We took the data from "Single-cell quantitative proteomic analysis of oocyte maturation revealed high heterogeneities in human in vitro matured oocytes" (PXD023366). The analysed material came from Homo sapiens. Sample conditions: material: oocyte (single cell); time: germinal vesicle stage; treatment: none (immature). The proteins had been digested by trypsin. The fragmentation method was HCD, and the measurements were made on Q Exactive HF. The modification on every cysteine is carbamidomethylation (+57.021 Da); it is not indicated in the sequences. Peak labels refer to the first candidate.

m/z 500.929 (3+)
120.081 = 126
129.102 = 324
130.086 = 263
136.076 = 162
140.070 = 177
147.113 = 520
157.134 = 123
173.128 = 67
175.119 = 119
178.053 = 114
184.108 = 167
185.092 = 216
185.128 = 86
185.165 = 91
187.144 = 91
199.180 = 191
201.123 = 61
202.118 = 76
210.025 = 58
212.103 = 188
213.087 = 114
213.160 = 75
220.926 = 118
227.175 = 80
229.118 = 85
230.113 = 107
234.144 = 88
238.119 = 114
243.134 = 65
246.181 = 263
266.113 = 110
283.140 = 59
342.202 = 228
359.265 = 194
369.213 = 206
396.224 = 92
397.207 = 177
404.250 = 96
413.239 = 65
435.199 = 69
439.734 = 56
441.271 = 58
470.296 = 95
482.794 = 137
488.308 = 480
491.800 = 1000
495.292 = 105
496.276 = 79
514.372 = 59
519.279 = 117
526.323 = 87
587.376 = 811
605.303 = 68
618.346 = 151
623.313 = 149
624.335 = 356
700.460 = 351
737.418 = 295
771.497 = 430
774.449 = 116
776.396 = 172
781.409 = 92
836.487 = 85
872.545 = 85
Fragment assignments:
147.11  y1
234.14  y2
404.25  y4
519.28  y5
618.35  y6
781.41  y7
439.73  y8++
623.31  b6
129.10  y1-H2O
130.09  y1-NH3
435.20  b4-H2O
605.30  b6-H2O
136.08  Imm-Y
Best hit: EHSVLGPYVDGLSK
Reliability: 99%
Modified residues: none | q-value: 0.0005 | Protein's organism: Homo sapiens | Residues the ladder does not order: E1-G6, G11-L12